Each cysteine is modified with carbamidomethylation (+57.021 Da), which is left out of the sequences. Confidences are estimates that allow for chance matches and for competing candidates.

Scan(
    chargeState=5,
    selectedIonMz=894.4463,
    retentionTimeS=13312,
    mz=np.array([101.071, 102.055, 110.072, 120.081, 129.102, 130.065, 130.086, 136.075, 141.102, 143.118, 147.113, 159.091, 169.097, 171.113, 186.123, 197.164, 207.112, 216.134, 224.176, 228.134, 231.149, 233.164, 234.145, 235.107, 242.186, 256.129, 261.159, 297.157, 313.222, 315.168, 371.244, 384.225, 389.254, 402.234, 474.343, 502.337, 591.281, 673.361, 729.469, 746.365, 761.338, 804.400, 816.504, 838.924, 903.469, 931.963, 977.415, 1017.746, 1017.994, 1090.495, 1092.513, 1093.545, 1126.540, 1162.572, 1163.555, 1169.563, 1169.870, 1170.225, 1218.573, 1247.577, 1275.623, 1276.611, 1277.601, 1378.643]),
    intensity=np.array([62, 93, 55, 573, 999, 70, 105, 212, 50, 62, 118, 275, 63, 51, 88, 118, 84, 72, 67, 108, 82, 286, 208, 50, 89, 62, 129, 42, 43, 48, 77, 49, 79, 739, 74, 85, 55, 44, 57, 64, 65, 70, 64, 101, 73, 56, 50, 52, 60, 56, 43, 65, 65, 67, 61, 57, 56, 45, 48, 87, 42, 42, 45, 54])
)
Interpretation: KLFIGGLSFETTEESLRNYYEQWGKLTDCVVMRDPASK
Reliability: very high
Could also be: -
Modifications: only the fixed ones
Calculated mass: 4467.1879 Da
Precursor mass error: +1.6 ppm
Share of listed intensity explained: 81%
Protein's organism: Homo sapiens
Measured neutral mass: 4467.195 Da
Identified fragments: {"101.071": "immonium Q", "102.055": "immonium E", "120.081": "immonium F", "129.102": "y(1)-H2O", "130.086": "y(1)-NH3", "136.075": "immonium Y", "141.102": "int. PA-CO", "143.118": "int. IG-CO", "147.113": "y(1)", "159.091": "immonium W", "169.097": "int. PA", "171.113": "int. IG", "186.123": "b(3)-H2O^2", "207.112": "int. SF-CO", "216.134": "y(2)-H2O", "224.176": "b(2)-H2O", "228.134": "int. IGG", "233.164": "int. LF-CO", "234.145": "y(2)", "235.107": "int. SF", "242.186": "b(2)", "256.129": "int. PAS", "261.159": "int. LF", "315.168": "int. GGLS", "371.244": "b(3)-H2O", "384.225": "y(4)-H2O", "389.254": "b(3)", "402.234": "y(4)", "474.343": "a(4)", "502.337": "b(4)", "673.361": "y(6)", "729.469": "b(7)", "746.365": "y(13)^2", "804.400": "y(7)", "838.924": "y(15)^2", "903.469": "y(8)", "931.963": "y(16)^2", "1092.513": "y(27)^3", "1162.572": "y(10)", "1277.601": "y(11)", "1378.643": "y(12)"}

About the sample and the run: The sample material stems from Homo sapiens. Sample details: material: peripheral blood mononuclear cells; treatment: untreated control; extract: nuclear proteins; method: Q Exactive LC-MS/MS. The digestion used trypsin. Ions fragmented via HCD.